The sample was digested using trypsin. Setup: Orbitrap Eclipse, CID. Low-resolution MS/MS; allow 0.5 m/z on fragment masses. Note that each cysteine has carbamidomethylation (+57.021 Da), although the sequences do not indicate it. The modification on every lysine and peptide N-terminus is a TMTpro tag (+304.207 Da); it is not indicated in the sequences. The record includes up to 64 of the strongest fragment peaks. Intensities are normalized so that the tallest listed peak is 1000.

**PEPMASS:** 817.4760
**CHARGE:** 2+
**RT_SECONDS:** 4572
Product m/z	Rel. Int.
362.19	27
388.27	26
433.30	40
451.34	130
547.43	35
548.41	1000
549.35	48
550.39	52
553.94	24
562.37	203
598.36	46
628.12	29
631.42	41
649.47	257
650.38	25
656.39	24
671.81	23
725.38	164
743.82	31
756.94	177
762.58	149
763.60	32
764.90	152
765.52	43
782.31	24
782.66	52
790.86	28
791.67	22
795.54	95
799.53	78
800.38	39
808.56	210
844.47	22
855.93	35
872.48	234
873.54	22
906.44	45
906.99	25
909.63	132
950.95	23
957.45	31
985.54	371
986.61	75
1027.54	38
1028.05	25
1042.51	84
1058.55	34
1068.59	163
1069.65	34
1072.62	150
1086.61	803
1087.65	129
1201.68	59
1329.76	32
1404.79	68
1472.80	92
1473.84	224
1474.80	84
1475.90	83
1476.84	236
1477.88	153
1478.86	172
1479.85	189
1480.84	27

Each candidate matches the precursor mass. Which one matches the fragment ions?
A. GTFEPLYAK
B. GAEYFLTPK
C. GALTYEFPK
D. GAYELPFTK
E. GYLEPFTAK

Best fit: B
b and y ion matches: 2 for A, 14 for B, 6 for C, 6 for D and 2 for E.

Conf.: firm, 99%
Ion assignments: 362.19 -> b1; 451.34 -> y1; 548.41 -> y2; 549.35 -> y2 isotope; 562.37 -> b3; 631.42 -> y3-H2O; 649.47 -> y3; 650.38 -> y3 isotope; 725.38 -> b4; 762.58 -> y4; 763.60 -> y4 isotope; 808.56 -> prec-H2O++; 844.47 -> a5; 872.48 -> b5; 873.54 -> b5 isotope; 909.63 -> y5; 985.54 -> b6; 986.61 -> b6 isotope; 1068.59 -> b7-H2O; 1069.65 -> b7-H2O isotope; 1072.62 -> y6; 1086.61 -> b7; 1087.65 -> b7 isotope; 1201.68 -> y7